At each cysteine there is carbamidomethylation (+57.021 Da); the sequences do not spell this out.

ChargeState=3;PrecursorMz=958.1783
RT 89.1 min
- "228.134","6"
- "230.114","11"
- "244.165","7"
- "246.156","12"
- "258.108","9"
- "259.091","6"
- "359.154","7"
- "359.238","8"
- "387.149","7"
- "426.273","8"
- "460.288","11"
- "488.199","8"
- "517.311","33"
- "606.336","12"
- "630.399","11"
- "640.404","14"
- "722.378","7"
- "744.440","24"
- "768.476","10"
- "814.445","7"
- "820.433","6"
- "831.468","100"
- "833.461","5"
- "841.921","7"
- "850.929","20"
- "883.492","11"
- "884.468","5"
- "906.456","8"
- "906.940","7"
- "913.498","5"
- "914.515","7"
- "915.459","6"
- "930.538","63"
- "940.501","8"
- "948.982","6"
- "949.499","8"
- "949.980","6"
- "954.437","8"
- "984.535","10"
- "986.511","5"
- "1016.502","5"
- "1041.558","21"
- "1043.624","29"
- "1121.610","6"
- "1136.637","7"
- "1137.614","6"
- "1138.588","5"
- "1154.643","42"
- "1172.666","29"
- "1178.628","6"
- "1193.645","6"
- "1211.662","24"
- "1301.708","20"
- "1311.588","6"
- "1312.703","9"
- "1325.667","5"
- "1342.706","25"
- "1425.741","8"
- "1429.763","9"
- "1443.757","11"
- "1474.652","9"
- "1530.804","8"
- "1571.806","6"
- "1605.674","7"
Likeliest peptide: (+26.02)-KGTITIQDTGIGMTQEELVSNLGTIAR (confidence 0.75)
Measured neutral mass: 2871.513 Da
Marked peaks: int. NL (228.134), int. TQ (230.114), y2 (246.156), int. QE (258.108), int. EE (259.091), int. TQE (359.154), y3 (359.238), int. QEE (387.149), b4 (426.273), y4 (460.288), int. TQEE (488.199), y5 (517.311), b12++ (606.336), y6 (630.399), b6 (640.404), b14++ (722.378), y7 (744.440), y8-NH3 (814.445), y8 (831.468), b16-H2O++ (841.921), b16++ (850.929), b8 (883.492), b17-H2O++ (906.456), b17-NH3++ (906.940), y9-NH3 (913.498), b17++ (915.459), y9 (930.538), b9 (984.535), y19-H2O++ (986.511), b10 (1041.558), y10 (1043.624), b11-H2O (1136.637), b11-NH3 (1137.614), b11 (1154.643), y11 (1172.666), b12-H2O (1193.645), b12 (1211.662), y12 (1301.708), b13-NH3 (1325.667), b13 (1342.706), b14-H2O (1425.741), y13 (1429.763), b14 (1443.757), y14 (1530.804), b15 (1571.806)

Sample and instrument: This sample is of Mus musculus origin. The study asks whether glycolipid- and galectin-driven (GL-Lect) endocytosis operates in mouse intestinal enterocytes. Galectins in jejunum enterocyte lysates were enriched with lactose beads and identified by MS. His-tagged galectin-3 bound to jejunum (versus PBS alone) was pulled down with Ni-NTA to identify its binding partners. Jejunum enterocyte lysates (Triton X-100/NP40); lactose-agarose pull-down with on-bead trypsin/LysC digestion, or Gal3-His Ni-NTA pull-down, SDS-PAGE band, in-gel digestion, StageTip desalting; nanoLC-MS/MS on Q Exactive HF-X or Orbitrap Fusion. The sample: strain: C57BL/6; material: jejunum enterocytes. Proteins were proteolysed with trypsin. Ion dissociation was performed by HCD.